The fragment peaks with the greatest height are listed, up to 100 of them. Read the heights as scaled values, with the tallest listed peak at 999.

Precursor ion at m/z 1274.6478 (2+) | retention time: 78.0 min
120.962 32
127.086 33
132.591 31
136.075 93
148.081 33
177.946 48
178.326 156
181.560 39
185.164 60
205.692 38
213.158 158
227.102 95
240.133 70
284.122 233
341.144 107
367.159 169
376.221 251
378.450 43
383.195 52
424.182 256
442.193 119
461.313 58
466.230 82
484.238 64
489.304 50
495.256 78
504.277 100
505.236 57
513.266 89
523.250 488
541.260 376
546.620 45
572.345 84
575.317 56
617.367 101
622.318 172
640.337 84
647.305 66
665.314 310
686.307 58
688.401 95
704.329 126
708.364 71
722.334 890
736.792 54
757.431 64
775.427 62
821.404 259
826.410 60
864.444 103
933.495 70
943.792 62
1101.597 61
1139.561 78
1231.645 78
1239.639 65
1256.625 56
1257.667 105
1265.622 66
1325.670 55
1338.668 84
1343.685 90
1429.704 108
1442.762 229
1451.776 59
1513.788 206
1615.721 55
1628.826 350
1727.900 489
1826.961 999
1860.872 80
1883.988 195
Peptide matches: {"VLYLGAASGTSVSHVADVVGPEGTVY": "confident, 99%"}
Elemental formula: C114H178N28O38; Intensity explained: 63%; Observed mass: 2547.281 Da
Peak assignments: 136.075 imm. Y, 185.164 a2, 213.158 b2, 227.102 int. PE, 284.122 int. GPE, 341.144 int. GPEG, 376.221 b3, 461.313 a4, 484.238 int. PEGTV, 489.304 b4, 617.367 b6, 647.305 y6-18, 665.314 y6, 688.401 b7, 704.329 y7-18, 722.334 y7, 757.431 b8-18, 775.427 b8, 821.404 y8, 864.444 b18^2+, 933.495 b10, 1101.597 b12-18, 1265.622 parent-18^2+, 1325.670 b14-18, 1343.685 b14, 1429.704 y14, 1442.762 b15, 1513.788 b16, 1628.826 b17, 1727.900 b18, 1826.961 b19, 1860.872 y19, 1883.988 b20

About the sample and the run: The study's record names Yarrowia lipolytica and Rhodotorula toruloides. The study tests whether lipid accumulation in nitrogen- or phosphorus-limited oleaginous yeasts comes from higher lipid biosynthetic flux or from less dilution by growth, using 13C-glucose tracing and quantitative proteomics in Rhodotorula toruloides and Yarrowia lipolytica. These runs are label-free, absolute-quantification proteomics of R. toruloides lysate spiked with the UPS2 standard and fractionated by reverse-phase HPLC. Sample conditions: strain: IFO0880; material: cells; method: label-free data-dependent acquisition, Orbitrap Fusion Lumos. Protease for the digest: trypsin. Frag. method: HCD.